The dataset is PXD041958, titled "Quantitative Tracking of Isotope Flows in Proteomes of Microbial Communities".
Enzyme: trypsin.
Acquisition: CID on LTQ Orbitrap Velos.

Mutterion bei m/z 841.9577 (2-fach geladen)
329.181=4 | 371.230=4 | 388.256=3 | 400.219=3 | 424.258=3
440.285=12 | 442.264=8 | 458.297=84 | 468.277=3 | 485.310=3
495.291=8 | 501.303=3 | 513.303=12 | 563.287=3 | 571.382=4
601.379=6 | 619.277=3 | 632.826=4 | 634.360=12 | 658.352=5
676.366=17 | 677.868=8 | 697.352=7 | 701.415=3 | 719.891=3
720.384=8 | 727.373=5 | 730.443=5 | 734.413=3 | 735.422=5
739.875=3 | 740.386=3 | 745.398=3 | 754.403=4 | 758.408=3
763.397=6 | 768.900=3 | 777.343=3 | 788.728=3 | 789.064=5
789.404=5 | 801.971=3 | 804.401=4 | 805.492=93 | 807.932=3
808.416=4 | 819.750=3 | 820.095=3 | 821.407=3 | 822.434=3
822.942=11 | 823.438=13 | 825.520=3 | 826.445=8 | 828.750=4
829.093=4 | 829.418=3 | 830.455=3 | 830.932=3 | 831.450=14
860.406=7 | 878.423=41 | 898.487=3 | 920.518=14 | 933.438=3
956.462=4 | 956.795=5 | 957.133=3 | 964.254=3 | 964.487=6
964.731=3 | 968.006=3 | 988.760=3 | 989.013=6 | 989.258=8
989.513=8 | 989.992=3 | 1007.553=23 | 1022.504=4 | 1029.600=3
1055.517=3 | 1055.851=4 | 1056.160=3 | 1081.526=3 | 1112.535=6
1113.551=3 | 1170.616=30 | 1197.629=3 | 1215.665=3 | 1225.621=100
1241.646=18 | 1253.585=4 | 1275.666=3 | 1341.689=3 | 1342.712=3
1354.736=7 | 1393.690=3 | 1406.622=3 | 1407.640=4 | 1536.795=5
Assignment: SGAILAYSDPHIPTLK (confidence 99%)
PTMs: none
Theoretical neutral mass: 1681.9039 Da
Mass error: -1.8 ppm
Explained intensity: 63%
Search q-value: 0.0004
Observed mass: 1681.901 Da
Stretches of unproven order: S1-A3, P10-H11, P13-L15
Marked peaks:
y4: 458.297
y5: 571.382
y7: 805.492
y8: 920.518
y9: 1007.553
y10: 1170.616
y11: 1241.646
y12: 1354.736
y12++: 677.868
y13++: 734.413
b4: 329.181
b5: 442.264
b6: 513.303
b7: 676.366
b8: 763.397
b9: 878.423
b11: 1112.535
b12: 1225.621
b15: 1536.795
b15++: 768.900
y4-H2O: 440.285
b5-H2O: 424.258
b6-H2O: 495.291
b7-H2O: 658.352
b9-H2O: 860.406
a6: 485.310
a12: 1197.629